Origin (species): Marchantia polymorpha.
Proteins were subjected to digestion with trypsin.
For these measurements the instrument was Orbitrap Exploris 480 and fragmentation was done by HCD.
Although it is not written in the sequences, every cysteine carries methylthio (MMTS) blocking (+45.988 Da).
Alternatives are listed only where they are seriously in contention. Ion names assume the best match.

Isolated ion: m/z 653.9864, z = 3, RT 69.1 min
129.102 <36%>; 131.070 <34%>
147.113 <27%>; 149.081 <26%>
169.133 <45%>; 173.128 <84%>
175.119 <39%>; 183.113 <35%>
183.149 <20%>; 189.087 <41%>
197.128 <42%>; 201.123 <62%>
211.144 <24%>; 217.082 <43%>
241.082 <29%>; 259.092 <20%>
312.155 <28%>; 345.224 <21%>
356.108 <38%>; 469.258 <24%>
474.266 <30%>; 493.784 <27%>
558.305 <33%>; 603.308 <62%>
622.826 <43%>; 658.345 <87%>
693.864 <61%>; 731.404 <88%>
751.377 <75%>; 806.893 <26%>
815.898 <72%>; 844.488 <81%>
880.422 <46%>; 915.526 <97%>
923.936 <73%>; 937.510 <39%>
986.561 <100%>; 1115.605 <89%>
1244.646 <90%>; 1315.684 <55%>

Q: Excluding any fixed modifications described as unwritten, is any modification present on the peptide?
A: None to report.

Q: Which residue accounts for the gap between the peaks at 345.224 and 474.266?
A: With a residue mass of 129.043, glutamate (E) matches the gap of 129.042.

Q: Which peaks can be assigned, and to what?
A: y1 +R = 175.119, y3 +AV = 345.224, y4 +E = 474.266, y5 +E = 603.308, y6 +K = 731.404, y7 +L = 844.488, y8 +A = 915.526, y9 +A = 986.561, y9^2 = 493.784, y10 +E = 1115.605, y10^2 = 558.305, y11 +E = 1244.646, y11^2 = 622.826, y12 +A = 1315.684, y12^2 = 658.345, y13^2 +A = 693.864, y14^2 +D = 751.377, y15^2 +E = 815.898, y16^2 +E = 880.422, y17^2 +S = 923.936, b2 +LS = 201.123, y15-H2O^2 = 806.893, b2-H2O = 183.113, b3-H2O = 312.155, a2 = 173.128, SE-CO internal = 189.087, SE internal = 217.082, EE-H2O internal = 241.082, EE internal = 259.092

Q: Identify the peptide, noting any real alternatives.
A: LSEEDAAEEAALKEEAVR
Match confidence: high

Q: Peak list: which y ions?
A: y1, y3, y4, y5, y6, y7, y8, y9, y10, y11, y12, y13, y14, y15, y16 and y17.

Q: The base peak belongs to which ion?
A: Peak at m/z 986.561, assigned y9: the last 9 residues (AALKEEAVR), charge 1+.

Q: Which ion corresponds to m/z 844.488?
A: m/z 844.488 represents y7, namely the last 7 residues (LKEEAVR), charge 1+.